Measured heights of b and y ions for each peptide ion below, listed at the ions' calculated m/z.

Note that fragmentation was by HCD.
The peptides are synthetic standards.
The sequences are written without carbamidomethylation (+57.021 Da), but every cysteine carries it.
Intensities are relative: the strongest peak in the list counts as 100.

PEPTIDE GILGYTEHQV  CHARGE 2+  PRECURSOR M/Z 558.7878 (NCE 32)
118.086(2) [y1]
171.113(50) [b2]
246.145(7) [y2]
284.197(9) [b3]
341.218(5) [b4]
383.204(44) [y3]
388.682(4) [y6++]
473.735(4) [y8++]
512.246(13) [y4]
613.294(35) [y5]
776.357(28) [y6]
833.379(100) [y7]
946.463(39) [y8]

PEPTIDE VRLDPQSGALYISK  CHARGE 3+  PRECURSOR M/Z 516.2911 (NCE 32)
147.113(5) [y1]
234.145(18) [y2]
242.648(5) [b4++]
255.650(1) [y4++]
256.177(4) [b2]
291.174(6) [b5++]
312.192(2) [y5++]
347.229(13) [y3]
347.710(1) [y6++]
355.203(6) [b6++]
369.261(2) [b3]
398.719(4) [b7++]
419.737(1) [y8++]
427.230(1) [b8++]
462.749(1) [b9++]
484.288(100) [b4]
510.292(24) [y4]
519.291(1) [b10++]
532.293(3) [y10++]
581.341(10) [b5]
623.376(15) [y5]
694.413(9) [y6]
709.399(15) [b6]
724.399(1) [y13++]
751.435(21) [y7]
796.431(1) [b7]
838.467(29) [y8]
853.453(3) [b8]
924.490(3) [b9]
966.525(1) [y9]
1037.574(1) [b10]
1200.637(1) [b11]

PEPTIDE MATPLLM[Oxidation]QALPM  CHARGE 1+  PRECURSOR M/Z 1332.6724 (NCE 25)
247.111(4) [y2]
514.269(8) [b5]
627.353(31) [b6]
706.326(7) [y6]
774.389(16) [b7]
819.410(3) [y7]
902.447(14) [b8]
973.485(74) [b9]
1029.547(17) [y9]
1086.569(100) [b10]
1130.595(3) [y10]